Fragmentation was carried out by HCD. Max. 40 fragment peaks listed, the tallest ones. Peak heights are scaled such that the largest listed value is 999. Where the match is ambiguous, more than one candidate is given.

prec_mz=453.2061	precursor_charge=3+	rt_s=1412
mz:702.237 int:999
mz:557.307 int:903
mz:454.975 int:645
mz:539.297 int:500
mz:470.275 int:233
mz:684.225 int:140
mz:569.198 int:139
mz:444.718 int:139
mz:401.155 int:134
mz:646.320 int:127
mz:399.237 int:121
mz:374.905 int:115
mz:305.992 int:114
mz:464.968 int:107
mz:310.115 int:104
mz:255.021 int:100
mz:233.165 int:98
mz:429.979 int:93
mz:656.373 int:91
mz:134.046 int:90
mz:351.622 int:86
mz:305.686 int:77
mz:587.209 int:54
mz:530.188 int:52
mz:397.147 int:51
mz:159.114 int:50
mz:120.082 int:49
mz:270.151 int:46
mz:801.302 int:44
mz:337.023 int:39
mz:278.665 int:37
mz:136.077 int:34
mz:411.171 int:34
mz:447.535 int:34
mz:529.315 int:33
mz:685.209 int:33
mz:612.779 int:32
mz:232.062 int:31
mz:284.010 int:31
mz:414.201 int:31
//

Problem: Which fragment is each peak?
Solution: 134.046: y1, 270.151: b5-H2O²⁺, 310.115: internal N(+0.98)GH, 351.622: y7²⁺, 397.147: internal N(+0.98)GHS, 399.237: b3, 401.155: y8²⁺, 447.535: precursor-NH3³⁺, 470.275: b4, 529.315: a5, 530.188: y5, 539.297: b5-H2O, 557.307: b5, 569.198: y6-H2O, 587.209: y6, 656.373: b6, 684.225: y7-H2O, 685.209: y7-NH3, 702.237: y7, 801.302: y8

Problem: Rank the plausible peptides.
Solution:
- RELASVN(+0.98)GHSGDD [0.99]